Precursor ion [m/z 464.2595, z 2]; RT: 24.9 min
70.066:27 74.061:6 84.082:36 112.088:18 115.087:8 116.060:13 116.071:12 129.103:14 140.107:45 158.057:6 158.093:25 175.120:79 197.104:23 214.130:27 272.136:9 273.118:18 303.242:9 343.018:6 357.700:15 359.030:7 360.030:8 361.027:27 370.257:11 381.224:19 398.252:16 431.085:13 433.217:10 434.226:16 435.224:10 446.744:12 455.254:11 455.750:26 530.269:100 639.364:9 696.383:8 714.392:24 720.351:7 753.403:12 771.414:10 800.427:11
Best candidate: GRK[+56.0262]PGSGGR
Estimated confidence: 90%
Calculated mass: 926.5046 Da | Backbone bonds with an ion: 6 of 8 | Organism: Homo sapiens | Order not fixed by the main ion series: G1-R2, G5-S6
Peaks accounted for:
y6: 530.269
y1: 175.120
b2: 214.130
imm P: 70.066
prec-NH3²⁺: 455.750
y1-NH3: 158.093
y7: 714.392
b2-NH3: 197.104
b3-NH3: 381.224
imm R-NH3: 112.088
b3: 398.252
y7²⁺: 357.700
b8: 753.403
prec-H2O²⁺: 455.254
a3: 370.257
y5: 433.217
b6: 639.364
y3-NH3: 272.136
b7: 696.383

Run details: In terms of species, the sample is from Homo sapiens. Experimental condition: strain: U2OS; material: cells (histone gel bands from total extract). Proteins were subjected to digestion with trypsin. Which instrument and fragmentation? Q Exactive HF and HCD.